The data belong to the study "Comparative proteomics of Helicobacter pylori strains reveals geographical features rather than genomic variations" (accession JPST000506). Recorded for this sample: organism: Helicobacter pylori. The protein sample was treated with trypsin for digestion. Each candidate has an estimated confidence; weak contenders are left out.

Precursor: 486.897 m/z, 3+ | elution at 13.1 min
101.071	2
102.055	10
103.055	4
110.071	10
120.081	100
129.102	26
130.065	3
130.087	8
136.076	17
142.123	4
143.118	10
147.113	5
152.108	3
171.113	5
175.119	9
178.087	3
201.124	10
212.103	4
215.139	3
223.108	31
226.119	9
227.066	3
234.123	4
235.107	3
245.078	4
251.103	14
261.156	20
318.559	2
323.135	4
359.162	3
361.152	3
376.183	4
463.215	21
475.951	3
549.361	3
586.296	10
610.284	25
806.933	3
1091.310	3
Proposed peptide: SYAGLEDIFSDNK
Est. probability: 99%
Calculated monoisotopic mass: 1457.6674 Da; Bond coverage: 6 of 12; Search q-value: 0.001; Neutral mass: 1457.669 Da
Peak identities: Imm-E = 102.06, Imm-F = 120.08, y1-H2O+ = 129.10, y1-NH3+ = 130.09, Imm-Y = 136.08, int. GL-CO = 143.12, y1+ = 147.11, int. GL = 171.11, a2+ = 223.11, int. ED-H2O = 227.07, int. YA = 235.11, int. ED = 245.08, b2+ = 251.10, y2+ = 261.16, b4-H2O+ = 361.15, y3+ = 376.18, y4+ = 463.22, y5+ = 610.28